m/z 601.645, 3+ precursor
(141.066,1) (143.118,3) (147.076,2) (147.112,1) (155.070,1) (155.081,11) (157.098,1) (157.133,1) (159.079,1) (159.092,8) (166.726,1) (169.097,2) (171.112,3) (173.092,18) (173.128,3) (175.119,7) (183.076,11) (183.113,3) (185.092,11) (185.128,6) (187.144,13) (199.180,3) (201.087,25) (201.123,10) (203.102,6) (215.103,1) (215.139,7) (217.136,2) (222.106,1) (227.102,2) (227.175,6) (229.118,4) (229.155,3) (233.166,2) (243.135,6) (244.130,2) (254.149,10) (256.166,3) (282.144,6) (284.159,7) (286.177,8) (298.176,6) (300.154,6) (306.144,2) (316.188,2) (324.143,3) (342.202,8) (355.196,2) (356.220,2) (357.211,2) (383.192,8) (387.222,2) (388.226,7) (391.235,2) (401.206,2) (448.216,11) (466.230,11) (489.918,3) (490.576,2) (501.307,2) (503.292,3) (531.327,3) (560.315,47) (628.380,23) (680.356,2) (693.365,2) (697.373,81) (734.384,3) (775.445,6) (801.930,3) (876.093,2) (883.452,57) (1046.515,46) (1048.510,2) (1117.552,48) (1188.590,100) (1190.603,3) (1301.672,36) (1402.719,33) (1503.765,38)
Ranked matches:
#1 EAVTTIAAYWHGTQVR: 99%
Elemental formula: C81H123N23O24
Calculated mass: 1801.9111 Da
Share of listed intensity explained: 80%
Cleavages seen: 12 of 15
From protein: Isoform 2 of Unconventional myosin-Ib (MYO1B, O43795-2)
Position in protein: 781-796
Peak identities: AV-CO internal = 143.12; IA-CO internal = 157.13; imm. W = 159.09; AV internal = 171.11; a(2) = 173.09; VT-CO internal = 173.13; y(1) = 175.12; b(2)-H2O = 183.08; VT-H2O internal = 183.11; TT-H2O internal = 185.09; IA internal = 185.13; TI-CO internal = 187.14; b(2) = 201.09; VT internal = 201.12; TT internal = 203.10; TI internal = 215.14; IAA internal = 256.17; b(3)-H2O = 282.14; TIA internal = 286.18; TTI-H2O internal = 298.18; b(3) = 300.15; AAY internal = 306.14; TTI internal = 316.19; WH internal = 324.14; TIAA internal = 357.21; b(4)-H2O = 383.19; TTIA internal = 387.22; b(4) = 401.21; y(4) = 503.29; y(5) = 560.32; y(6) = 697.37; y(14)^2+ = 801.93; y(7) = 883.45; y(8) = 1046.52; y(9) = 1117.55; y(10) = 1188.59; y(11) = 1301.67; y(12) = 1402.72; y(13) = 1503.77

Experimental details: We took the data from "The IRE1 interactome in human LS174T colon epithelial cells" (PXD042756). The sample was prepared from Homo sapiens. Experimental condition: strain: LS174T; material: colon epithelial cell line. Proteins were proteolysed with trypsin. Source instrument: Q Exactive. The peak lists were processed by MaxQuant, which moves fragments of known charge to their 1+ m/z.